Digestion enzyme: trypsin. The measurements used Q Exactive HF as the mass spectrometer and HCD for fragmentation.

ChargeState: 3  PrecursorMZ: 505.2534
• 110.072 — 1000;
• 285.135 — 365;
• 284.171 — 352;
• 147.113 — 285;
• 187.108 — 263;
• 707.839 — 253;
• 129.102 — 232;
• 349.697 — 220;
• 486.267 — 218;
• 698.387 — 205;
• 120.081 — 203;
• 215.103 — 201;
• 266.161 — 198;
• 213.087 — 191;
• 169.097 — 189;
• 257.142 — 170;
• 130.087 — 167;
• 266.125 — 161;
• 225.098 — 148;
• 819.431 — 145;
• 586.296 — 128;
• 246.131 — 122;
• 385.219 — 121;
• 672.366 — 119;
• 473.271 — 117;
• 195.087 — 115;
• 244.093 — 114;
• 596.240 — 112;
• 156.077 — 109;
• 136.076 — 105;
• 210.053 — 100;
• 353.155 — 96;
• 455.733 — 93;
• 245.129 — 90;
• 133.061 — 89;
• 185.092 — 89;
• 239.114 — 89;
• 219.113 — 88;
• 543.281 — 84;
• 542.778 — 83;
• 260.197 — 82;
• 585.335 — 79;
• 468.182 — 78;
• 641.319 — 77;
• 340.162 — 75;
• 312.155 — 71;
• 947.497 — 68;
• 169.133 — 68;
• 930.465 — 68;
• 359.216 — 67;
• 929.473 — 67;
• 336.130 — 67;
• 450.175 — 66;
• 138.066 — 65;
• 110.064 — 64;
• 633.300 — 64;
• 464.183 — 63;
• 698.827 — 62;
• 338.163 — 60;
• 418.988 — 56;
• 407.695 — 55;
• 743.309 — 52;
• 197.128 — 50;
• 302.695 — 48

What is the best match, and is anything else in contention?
{"VDQSHQFSVTTHK": "confident, 99%"}

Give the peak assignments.
Imm-H 110.072, Imm-F 120.081, y1-H2O 129.102, y1-NH3 130.087, y1 147.113, a2 187.108, b2 215.103, SH internal 225.098, TH internal 239.114, DQ internal 244.093, HQ internal 266.125, y2-H2O 266.161, y2 284.171, TTH internal 340.162, QSH internal 353.155, y3 385.219, DQSH internal 468.182, y4 486.267, y9++ 542.778, y9++ iso1 543.281, y5 585.335, y10++ 586.296, y11-H2O++ 641.319, y6 672.366, y12-H2O++ 698.827, y12++ 707.839, y7 819.431, y8-NH3 930.465, y8 947.497

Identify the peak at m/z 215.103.
m/z 215.103 is assigned as b2, that is, the first 2 residues (VD), charge 1+.